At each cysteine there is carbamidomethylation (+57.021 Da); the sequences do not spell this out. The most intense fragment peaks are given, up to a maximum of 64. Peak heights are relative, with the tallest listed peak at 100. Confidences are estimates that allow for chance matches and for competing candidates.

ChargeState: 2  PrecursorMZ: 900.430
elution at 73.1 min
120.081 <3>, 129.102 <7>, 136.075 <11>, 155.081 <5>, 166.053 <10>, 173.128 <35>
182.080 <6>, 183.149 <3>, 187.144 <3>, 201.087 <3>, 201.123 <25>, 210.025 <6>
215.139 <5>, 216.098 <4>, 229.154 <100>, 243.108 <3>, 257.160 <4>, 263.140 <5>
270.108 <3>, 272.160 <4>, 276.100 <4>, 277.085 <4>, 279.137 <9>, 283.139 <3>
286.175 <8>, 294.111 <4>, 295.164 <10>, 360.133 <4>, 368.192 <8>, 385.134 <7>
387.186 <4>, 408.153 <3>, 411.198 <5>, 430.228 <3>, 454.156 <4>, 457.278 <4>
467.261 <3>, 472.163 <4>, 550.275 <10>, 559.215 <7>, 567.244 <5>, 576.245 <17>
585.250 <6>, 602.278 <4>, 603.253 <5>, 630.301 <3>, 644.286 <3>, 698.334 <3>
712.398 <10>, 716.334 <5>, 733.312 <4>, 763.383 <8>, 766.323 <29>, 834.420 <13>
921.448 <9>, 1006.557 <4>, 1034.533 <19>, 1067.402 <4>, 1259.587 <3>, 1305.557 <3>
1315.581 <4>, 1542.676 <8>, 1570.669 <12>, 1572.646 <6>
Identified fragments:
a2	173.128
y7	766.323
b2	201.123
b11	1034.533
immonium Y	136.075
y2	295.164
b10	921.448
b5-H2O	368.192
int PGDN(deam)	385.134
y1	182.080
int PGDN(deam)SI	585.250
int PGDN(deam)S	472.163
y12	1315.581
b3	272.160
int PGD	270.108
b6-H2O	467.261
Interpretation: SIAGGVGNQHIPGDN(deam)SIY [0.85] / another sequence or form [0.15]
PTMs: deamidation on N15
Formula: C77H118N22O28
Calculated monoisotopic mass: 1798.8486 Da
Share of listed intensity explained: 34%
Bond coverage: 7 of 17
Measured neutral mass: 1798.845 Da
Residues whose order the peaks leave open: S1-I2, G4-V6, G7-H10, P12-S16

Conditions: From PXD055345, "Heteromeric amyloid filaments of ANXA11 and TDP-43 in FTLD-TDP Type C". The sample analysed here came from Homo sapiens. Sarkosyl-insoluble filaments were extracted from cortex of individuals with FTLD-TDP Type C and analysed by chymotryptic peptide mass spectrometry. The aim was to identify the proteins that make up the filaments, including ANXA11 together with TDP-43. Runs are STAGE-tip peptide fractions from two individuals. Sample conditions: material: prefrontal cortex, sarkosyl-insoluble filament extract; clinical group: FTLD-TDP type C; extract: sarkosyl-insoluble, chymotrypsin digest; fraction: 2. The peptides come from proteins digested with chymotrypsin. The measurements used Q Exactive Plus as the mass spectrometer and HCD for fragmentation.